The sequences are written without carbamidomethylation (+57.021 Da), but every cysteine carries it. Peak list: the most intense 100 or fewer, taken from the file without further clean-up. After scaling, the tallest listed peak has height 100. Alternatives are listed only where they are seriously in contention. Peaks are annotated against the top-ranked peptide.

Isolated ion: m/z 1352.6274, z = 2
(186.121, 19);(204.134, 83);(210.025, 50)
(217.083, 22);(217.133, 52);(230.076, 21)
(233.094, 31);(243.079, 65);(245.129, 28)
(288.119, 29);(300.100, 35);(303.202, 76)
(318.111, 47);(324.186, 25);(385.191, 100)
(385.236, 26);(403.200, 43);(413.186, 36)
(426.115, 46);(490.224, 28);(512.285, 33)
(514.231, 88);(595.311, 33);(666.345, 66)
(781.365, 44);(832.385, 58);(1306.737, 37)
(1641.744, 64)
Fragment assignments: y2 +GK at 204.134; y3 +V at 303.202; y5 +YE at 595.311; y6 +A at 666.345; y7 +D at 781.365; b3 +EMG at 318.111; y2-H2O at 186.121; b2-H2O at 243.079; b3-H2O at 300.100; b4-H2O at 413.186; b5-H2O at 514.231; a2 at 233.094; int(TD) at 217.083; int(PF-CO) at 217.133; int(ND) at 230.076; int(PF) at 245.129; int(TDA) at 288.119; int(MGIT) at 403.200
Hits:
* EMGITDAPFTGSLNDFLNDAYEVGK - 90%
PTMs: none; Elemental formula: C119H178N28O42S; Calculated mass: 2703.2374 Da; Organism: Schistosoma mansoni

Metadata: In terms of species, the sample is from Schistosoma mansoni. Conditions of this sample: material: male posterior third (back end); time: adult, 45 days after mouse infection; sex: male. Digestion of the proteins employed trypsin.